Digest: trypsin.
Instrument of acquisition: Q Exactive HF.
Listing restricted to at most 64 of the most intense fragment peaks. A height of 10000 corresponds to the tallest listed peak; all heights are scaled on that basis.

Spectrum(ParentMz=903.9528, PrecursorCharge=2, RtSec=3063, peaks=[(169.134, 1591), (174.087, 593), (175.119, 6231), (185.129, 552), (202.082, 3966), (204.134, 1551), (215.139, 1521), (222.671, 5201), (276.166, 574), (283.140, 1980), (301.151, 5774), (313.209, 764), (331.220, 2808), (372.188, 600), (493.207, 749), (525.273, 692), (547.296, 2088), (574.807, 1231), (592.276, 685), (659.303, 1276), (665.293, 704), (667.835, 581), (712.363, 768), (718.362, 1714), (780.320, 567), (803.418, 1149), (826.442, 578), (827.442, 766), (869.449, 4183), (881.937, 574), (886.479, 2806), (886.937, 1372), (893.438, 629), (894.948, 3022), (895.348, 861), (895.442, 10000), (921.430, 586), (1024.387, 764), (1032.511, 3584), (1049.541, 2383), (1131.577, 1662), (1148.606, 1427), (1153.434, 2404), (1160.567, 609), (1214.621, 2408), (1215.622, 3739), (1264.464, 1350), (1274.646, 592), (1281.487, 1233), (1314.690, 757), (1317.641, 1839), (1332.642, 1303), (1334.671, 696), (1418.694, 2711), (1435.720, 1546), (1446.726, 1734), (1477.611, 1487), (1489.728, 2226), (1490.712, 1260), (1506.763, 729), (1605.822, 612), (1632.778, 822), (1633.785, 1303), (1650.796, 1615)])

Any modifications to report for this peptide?
No reportable modification.

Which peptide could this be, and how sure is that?
#1 NSVATGEVYPLESERR 99%

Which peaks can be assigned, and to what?
175.119 y1; 331.220 y2; 547.296 y4; 886.479 y7; 1049.541 y8; 525.273 y8^2+; 1148.606 y9; 574.807 y9^2+; 1334.671 y11; 667.835 y11^2+; 1435.720 y12; 718.362 y12^2+; 1506.763 y13; 1605.822 y14; 803.418 y14^2+; 202.082 b2; 301.151 b3; 372.188 b4; 659.303 b7; 921.430 b9; 1131.577 b11; 1632.778 b15; 313.209 y2-18; 869.449 y7-17; 1032.511 y8-17; 1317.641 y11-17; 1418.694 y12-17; 1489.728 y13-17; 283.140 b3-18; 174.087 a2; 893.438 a9; 894.948 prec-18^2+; 895.442 prec-17^2+; 712.363 internal PLESER; 1633.785 b15 13C

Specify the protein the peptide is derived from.
3-isopropylmalate dehydratase (KK1_000188, A0A151SGS1), residues 167 to 182.

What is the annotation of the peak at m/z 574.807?
Identity of m/z 574.807: y9^2+ - the last 9 residues (VYPLESERR), charge 2+.